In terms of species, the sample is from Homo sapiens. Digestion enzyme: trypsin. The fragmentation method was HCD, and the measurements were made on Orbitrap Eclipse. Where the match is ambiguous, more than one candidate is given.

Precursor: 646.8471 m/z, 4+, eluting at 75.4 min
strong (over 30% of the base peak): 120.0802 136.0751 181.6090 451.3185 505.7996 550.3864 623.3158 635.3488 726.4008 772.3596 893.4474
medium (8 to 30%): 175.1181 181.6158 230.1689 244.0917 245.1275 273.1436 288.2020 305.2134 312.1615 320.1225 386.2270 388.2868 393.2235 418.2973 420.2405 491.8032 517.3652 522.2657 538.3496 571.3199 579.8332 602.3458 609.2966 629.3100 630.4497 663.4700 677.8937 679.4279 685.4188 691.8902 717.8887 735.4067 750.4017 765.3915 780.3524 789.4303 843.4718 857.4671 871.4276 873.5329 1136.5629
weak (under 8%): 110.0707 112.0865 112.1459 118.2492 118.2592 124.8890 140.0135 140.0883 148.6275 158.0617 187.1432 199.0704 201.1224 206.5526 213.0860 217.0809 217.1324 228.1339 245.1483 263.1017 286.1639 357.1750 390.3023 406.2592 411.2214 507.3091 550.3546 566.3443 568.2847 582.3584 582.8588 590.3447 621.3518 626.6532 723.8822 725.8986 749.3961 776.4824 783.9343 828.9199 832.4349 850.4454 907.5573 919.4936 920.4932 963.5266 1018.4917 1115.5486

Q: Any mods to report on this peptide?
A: Yep: a TMTpro tag on the N-terminus.

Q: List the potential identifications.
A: [TMTpro]-IVLAGDHMQLSPFVYSEFAR, high, 90%

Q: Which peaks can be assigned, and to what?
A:
b_9 2+	635.35
y_6	772.36
b_11-H2O 2+	726.40
b_7 2+	505.80
Y immonium	136.08
F immonium	120.08
y_5	609.30
b_11 2+	735.41
b_10 2+	691.89
b_1	418.30
b_8 2+	571.32
y_7	871.43
intact tag	305.21
y_1	175.12
b_13 2+	857.47
b_2	517.37
y_4	522.27
AGD internal	244.09
y_3	393.22
b_6	873.53
b_3	630.45
LAGD internal	357.18
y_8	1018.49
H immonium	110.07
y_9	1115.55
a_1	390.30
b_12 2+	783.93
R-NH3 immonium	112.09